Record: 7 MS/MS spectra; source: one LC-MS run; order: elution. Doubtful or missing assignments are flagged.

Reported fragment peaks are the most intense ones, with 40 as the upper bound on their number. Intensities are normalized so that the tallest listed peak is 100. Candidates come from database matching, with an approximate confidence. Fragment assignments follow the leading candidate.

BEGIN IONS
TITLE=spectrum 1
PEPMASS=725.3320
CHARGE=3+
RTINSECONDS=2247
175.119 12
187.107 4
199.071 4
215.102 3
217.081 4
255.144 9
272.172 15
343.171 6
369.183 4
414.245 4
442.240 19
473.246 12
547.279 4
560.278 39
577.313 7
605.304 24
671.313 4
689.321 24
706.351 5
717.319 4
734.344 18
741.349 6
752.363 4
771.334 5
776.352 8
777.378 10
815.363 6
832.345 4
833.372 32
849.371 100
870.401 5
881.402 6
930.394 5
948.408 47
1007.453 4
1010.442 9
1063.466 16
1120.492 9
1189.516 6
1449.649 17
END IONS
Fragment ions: no ion series assigned
Likeliest peptide: unidentified

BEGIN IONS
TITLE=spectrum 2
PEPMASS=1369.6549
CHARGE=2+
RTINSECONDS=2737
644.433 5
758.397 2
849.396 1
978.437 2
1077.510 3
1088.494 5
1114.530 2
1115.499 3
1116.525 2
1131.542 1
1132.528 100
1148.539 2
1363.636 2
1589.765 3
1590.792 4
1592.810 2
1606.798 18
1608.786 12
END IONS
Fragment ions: no ion series assigned
Likeliest peptide: no reliable match

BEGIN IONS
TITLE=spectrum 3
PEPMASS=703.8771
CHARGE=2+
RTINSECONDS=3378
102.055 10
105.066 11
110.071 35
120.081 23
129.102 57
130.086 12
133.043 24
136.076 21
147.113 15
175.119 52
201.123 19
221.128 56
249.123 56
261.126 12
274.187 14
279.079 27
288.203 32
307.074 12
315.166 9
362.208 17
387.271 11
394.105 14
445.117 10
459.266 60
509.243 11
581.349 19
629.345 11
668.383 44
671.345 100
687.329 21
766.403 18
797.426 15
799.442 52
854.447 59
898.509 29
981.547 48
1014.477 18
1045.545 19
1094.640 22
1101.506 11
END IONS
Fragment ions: 175.119: y1, 274.187: y2, 387.271: y3, 981.547: y7, 110.071: immonium H
Likeliest peptide: NVPNWHRDLVR selected as M+1
Confidence: speculative
Not ruled out: TANSRLRVNYGR (speculative)
The fragments do not clearly separate these candidates.

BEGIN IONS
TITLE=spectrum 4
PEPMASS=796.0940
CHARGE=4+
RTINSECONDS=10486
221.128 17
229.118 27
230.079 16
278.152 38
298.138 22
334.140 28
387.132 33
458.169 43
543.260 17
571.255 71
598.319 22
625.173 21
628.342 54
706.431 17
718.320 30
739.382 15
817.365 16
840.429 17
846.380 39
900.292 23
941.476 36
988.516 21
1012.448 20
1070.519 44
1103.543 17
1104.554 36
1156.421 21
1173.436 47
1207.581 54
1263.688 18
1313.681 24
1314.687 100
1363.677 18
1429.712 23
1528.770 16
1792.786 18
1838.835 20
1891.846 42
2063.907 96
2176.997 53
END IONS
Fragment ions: no ion series assigned
Likeliest peptide: none found

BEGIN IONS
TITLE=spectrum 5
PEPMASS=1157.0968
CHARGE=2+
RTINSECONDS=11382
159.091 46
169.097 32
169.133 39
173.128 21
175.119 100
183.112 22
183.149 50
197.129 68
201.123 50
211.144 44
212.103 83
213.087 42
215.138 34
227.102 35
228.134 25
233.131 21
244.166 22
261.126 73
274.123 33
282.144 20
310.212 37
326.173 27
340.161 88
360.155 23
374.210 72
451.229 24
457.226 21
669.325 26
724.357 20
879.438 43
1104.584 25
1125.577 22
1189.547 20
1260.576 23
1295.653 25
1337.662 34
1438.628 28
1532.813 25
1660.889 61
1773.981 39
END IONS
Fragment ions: no ion series assigned
Likeliest peptide: no peptide assigned

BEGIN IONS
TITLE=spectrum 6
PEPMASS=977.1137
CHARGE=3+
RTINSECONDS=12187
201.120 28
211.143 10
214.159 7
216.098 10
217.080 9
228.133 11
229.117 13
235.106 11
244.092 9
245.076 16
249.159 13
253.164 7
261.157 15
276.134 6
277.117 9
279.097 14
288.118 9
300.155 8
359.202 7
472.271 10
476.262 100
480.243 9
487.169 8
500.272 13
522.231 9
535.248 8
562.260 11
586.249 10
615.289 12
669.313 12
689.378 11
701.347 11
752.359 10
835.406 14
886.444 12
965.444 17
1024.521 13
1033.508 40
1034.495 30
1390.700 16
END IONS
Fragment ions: no ion series assigned
Likeliest peptide: unassigned

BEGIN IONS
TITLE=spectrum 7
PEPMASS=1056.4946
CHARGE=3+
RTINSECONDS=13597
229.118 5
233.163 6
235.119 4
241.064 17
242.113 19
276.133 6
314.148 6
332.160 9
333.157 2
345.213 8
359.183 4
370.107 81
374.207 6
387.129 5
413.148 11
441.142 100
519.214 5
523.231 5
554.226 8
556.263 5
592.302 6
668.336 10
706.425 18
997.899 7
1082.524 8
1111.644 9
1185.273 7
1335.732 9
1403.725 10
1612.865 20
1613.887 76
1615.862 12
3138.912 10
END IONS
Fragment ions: no ion series assigned
Likeliest peptide: unknown

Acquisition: The sample under study is from Schistosoma mansoni. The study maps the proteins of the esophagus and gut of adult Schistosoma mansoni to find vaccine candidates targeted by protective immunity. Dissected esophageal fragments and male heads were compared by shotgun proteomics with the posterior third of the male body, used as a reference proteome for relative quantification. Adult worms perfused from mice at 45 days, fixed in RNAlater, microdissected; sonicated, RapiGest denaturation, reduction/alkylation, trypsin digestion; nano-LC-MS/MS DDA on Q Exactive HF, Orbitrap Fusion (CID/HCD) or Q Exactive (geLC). Conditions of this sample: material: male posterior third (back end); time: adult, 45 days after mouse infection; sex: male. Peptides were produced with trypsin as the protease.